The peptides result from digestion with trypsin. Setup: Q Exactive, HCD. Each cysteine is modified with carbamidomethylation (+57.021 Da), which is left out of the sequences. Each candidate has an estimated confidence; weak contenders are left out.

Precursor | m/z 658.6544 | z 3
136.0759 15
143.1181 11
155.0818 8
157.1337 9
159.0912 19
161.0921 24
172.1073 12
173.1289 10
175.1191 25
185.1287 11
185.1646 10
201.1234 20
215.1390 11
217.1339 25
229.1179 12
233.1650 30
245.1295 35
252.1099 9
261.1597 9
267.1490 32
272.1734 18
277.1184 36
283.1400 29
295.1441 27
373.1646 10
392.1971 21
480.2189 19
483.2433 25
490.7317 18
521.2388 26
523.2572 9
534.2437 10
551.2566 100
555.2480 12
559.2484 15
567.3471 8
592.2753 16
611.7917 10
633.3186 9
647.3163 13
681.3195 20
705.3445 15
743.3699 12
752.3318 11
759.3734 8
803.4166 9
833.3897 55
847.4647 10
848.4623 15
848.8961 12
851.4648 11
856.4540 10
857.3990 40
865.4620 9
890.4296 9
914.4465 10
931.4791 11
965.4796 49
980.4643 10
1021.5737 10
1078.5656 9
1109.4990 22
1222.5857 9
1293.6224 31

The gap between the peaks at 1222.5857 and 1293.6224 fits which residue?
The distance between the peaks is 71.0367, which fits the residue mass of alanine (A), 71.0371.

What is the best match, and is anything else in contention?
HNEVAPGQFEIAPFFEAA
P(correct): 99%
Alternatives: n/a

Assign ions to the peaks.
551.26 b5; 833.39 b8; 1293.62 b12; 283.14 int(PGQ); 521.24 int(PFFE); 161.09 y2; 1109.50 b10; 392.20 int(PFF); 681.32 y6; 480.22 b4; 490.73 b9 2+; 592.28 int(PFFEA); 559.25 int(PGQFE); 647.32 b12 2+; 555.25 b10 2+; 611.79 b11 2+; 980.46 b9; 1222.59 b11; 252.11 b2

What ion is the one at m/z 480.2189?
The signal at m/z 480.2189 is annotated b4: the first 4 residues (HNEV), charge 1+.

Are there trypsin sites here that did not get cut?
Missed cleavages: none.